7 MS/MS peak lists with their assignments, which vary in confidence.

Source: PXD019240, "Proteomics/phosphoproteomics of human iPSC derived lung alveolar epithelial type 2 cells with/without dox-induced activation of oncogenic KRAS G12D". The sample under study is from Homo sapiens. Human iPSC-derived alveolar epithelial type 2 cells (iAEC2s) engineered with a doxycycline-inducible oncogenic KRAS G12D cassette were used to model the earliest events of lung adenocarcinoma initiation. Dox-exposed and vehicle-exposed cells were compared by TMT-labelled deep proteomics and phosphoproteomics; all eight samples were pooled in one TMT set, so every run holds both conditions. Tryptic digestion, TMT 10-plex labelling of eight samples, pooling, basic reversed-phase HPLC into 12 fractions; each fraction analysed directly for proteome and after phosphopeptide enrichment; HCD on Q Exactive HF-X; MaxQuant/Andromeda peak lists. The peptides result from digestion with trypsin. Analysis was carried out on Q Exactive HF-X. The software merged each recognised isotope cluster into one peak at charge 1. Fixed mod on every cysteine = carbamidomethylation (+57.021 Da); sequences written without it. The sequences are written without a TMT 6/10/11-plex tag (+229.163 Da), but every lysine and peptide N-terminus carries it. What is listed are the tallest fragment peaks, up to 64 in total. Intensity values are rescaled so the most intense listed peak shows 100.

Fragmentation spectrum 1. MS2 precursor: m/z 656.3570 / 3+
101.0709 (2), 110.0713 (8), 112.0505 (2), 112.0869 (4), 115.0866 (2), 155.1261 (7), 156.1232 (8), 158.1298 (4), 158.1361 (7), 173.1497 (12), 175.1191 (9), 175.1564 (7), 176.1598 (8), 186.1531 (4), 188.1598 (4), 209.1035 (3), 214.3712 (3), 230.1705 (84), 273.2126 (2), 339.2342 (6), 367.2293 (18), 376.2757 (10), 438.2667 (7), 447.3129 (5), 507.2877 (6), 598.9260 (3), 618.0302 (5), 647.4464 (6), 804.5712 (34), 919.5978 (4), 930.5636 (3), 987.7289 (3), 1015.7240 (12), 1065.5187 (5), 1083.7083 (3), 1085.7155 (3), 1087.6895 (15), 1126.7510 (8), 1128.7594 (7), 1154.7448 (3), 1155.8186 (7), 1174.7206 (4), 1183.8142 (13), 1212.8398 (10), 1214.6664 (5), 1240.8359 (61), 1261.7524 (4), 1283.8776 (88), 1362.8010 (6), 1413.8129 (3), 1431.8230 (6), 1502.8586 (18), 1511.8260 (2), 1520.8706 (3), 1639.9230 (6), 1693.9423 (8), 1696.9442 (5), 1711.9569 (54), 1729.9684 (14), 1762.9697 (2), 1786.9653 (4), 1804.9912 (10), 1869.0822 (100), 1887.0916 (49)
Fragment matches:
y1 376.2757
y2 447.3129
y3 804.5712
y4 919.5978
y6 1087.6895
y7 1174.7206
y8 1261.7524
y9 1362.8010
b1 367.2293
b2 438.2667
y10-H3PO4 1431.8230
y11-H3PO4 1502.8586
b3-H3PO4 507.2877
b9-H3PO4 1065.5187
a1 339.2342
immonium H 110.0713
tag ion 230.1705
Potential peptides: {"HAS(ph)TSSPADKAK": "95%"}
Modified residues: phosphorylation on S3
Formula: C73[13C]12H143N19[15N]3O28P
Explained intensity: 29%
Cleavages seen: 10 of 11
From protein: E3 ubiquitin-protein ligase UBR4 (UBR4, Q5T4S7)

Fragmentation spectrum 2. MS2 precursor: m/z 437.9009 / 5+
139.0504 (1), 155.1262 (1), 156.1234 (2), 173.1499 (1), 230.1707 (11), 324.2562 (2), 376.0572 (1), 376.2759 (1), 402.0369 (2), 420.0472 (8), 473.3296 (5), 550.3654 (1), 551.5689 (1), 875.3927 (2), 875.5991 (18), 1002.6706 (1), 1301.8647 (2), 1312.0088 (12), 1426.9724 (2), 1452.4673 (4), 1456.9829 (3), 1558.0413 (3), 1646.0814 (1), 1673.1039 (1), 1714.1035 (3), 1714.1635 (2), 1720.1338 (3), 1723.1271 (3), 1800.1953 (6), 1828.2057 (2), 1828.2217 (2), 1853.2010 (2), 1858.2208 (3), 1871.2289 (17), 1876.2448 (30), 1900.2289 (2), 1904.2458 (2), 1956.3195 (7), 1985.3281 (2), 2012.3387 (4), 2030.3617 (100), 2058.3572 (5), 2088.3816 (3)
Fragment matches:
y1 376.2759
y2 473.3296
y5 1002.6706
y7 1456.9829
tag ion 230.1707
Potential peptides: {"AAKPKTAKPK": "80%"}

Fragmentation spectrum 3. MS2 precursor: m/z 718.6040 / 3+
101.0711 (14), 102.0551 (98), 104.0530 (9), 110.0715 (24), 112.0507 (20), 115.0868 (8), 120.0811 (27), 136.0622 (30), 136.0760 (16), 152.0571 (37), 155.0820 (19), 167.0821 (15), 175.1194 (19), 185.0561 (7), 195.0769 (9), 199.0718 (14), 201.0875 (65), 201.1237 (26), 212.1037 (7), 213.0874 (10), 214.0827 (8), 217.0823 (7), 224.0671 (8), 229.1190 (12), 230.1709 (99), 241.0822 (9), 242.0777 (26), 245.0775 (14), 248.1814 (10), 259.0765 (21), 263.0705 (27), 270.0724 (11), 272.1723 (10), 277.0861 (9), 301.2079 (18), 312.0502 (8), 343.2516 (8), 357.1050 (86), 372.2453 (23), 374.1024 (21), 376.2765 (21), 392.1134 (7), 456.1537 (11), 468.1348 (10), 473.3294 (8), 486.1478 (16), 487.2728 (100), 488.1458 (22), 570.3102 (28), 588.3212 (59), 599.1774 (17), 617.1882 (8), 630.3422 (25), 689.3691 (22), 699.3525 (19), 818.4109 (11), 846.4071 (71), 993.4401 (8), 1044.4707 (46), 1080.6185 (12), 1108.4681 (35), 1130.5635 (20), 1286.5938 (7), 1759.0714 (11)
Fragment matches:
b1 301.2079
b2 372.2453
b3 487.2728
b4 588.3212
b6 846.4071
b7 993.4401
b8 1108.4681
y2-H2O 201.0875
b4-H2O 570.3102
b5-H2O 699.3525
b8-CH4SO 1044.4707
b10-CH4SO 1286.5938
a6 818.4109
int EM(ox)D-H2O 374.1024
int EM(ox)D 392.1134
immonium E 102.0551
immonium M 104.0530
tag ion 230.1709
Potential peptides: {"AADTEEM(ox)DIEMDS(ph)GDEA": "90%"}
Modified residues: oxidation on M7 and phosphorylation on S13
Formula: C78[13C]4H130N18[15N]O42PS2
Explained intensity: 48%
Cleavages seen: 7 of 16
From protein: Methyl-CpG-binding domain protein 2 (MBD2, Q9UBB5)

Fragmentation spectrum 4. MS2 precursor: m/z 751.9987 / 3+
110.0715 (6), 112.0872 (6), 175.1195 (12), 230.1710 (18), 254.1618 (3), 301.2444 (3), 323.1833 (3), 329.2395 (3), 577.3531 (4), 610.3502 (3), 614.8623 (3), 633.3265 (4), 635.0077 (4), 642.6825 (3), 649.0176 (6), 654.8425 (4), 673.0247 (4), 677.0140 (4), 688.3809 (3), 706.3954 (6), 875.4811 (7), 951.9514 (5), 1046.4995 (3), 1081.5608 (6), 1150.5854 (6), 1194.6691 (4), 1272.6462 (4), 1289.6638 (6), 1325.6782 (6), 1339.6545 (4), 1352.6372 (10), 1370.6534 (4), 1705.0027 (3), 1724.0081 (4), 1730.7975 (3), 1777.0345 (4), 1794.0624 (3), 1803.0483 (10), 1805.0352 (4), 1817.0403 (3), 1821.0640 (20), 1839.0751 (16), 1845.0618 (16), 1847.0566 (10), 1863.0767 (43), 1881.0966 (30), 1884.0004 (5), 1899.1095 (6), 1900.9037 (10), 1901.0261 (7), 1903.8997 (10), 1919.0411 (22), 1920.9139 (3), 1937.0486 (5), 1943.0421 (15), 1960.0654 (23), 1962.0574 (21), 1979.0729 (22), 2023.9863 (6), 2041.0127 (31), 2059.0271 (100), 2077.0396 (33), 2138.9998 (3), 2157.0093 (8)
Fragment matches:
y4 577.3531
y5 706.3954
b1 329.2395
b6 875.4811
y5-H2O 688.3809
b8-H3PO4 1081.5608
a1 301.2444
immonium H 110.0715
immonium R-NH3 112.0872
tag ion 230.1710
Potential peptides: {"VSSSERHS(ph)SS(ph)DEGSGK": "35%", "VSSSERHS(ph)S(ph)SDEGSGK": "30%", "VSSSERHSS(ph)S(ph)DEGSGK": "15%"}
These differ only in where the modification sits.
From protein: Cyclin-T2 (CCNT2, O60583)

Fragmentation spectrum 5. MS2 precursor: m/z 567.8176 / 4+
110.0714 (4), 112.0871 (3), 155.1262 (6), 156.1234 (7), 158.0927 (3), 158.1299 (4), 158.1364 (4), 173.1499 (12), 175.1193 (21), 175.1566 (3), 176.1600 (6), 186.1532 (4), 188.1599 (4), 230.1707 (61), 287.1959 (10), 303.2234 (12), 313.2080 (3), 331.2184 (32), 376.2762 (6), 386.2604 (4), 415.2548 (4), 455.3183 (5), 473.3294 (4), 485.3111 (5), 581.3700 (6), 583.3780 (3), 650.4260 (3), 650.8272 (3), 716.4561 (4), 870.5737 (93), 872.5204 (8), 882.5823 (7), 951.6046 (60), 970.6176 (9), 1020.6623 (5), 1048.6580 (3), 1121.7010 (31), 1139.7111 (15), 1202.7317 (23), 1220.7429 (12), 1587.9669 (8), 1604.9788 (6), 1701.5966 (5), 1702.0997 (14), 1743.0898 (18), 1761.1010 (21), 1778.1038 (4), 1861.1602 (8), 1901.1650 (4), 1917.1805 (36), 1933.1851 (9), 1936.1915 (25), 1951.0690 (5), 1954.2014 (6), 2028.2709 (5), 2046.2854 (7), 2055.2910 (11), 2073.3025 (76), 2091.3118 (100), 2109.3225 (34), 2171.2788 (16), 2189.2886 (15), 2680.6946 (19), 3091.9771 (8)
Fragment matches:
y1 175.1193
y5 870.5737
b1 331.2184
b4 882.5823
y1-NH3 158.0927
y8-H3PO4 1121.7010
b5-H3PO4 951.6046
b6-H3PO4 1048.6580
a1 303.2234
int PKQ 583.3780
immonium R-NH3 112.0871
tag ion 230.1707
Potential peptides: {"TPPKS(ph)PAT(ph)PKQLR": "99%"}
Modified residues: phosphorylation on S5 and phosphorylation on T8
Formula: C87[13C]12H171N22[15N]3O30P2
Explained intensity: 34%
Cleavages seen: 4 of 12
From protein: Microtubule-associated protein 2 (MAP2, P11137)

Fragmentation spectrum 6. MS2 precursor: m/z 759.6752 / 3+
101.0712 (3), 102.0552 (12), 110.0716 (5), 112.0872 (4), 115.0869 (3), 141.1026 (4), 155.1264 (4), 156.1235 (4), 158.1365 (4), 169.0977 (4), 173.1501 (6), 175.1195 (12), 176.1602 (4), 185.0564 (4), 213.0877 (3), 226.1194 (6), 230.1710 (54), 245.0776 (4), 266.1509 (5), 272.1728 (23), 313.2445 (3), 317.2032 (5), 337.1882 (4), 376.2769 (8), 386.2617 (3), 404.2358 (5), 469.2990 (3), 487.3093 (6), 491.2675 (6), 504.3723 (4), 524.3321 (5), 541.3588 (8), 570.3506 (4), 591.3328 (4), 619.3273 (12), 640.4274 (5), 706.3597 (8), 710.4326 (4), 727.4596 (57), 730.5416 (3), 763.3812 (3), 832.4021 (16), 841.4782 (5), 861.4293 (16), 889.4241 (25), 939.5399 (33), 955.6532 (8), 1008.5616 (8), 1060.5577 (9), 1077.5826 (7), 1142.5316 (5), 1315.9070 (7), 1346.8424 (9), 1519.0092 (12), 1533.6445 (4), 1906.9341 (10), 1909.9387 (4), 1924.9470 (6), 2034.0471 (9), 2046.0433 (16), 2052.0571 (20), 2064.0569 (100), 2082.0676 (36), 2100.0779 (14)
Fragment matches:
y1 175.1195
y2 272.1728
y4 541.3588
y5 640.4274
y6 727.4596
y8 939.5399
b1 317.2032
b2 404.2358
b3 491.2675
b4 619.3273
b5 706.3597
b6 763.3812
y4-NH3 524.3321
y6-NH3 710.4326
y9-H3PO4 1008.5616
b7-H3PO4 832.4021
b8-H3PO4 889.4241
a4 591.3328
immonium Q 101.0712
immonium R-NH3 112.0872
tag ion 230.1710
Potential peptides: {"SSSQSGS(ph)GPSS(ph)PDSVLRPR": "50%", "SSSQSGSGPS(ph)S(ph)PDSVLRPR": "45%"}
These differ only in where the modification sits.
From protein: Leucine-rich repeat and calponin homology domain-containing protein 4 (LRCH4, O75427)

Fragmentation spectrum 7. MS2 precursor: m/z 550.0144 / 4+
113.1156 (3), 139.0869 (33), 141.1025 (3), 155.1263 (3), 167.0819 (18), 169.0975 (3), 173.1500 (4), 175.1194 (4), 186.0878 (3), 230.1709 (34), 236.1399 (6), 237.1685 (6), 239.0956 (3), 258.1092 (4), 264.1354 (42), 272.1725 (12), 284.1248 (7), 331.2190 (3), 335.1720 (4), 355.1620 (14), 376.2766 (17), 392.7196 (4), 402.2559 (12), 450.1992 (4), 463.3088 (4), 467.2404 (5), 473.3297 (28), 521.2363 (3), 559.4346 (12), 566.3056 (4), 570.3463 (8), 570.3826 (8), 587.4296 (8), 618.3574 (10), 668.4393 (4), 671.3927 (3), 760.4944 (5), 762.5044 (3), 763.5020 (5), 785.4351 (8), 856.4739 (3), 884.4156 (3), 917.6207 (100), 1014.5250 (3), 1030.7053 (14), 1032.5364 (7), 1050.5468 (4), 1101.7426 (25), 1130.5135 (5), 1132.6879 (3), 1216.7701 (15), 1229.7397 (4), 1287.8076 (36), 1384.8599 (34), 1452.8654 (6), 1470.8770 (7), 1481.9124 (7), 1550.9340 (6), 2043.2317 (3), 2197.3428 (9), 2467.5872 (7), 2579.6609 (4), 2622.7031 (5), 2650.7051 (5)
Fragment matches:
y1 175.1194
y2 272.1725
b1 331.2190
b2 402.2559
b4 570.3463
b5 671.3927
b7 856.4739
y6-H3PO4 566.3056
y11-H3PO4 1130.5135
tag ion 230.1709
Potential peptides: {"TAPATGQLPGRSS(ph)PAGS(ph)PR": "65%", "TAPATGQLPGRS(ph)SPAGS(ph)PR": "20%"}
These differ only in where the modification sits.
From protein: Serine/threonine-protein kinase PAK 6 (PAK6, Q9NQU5)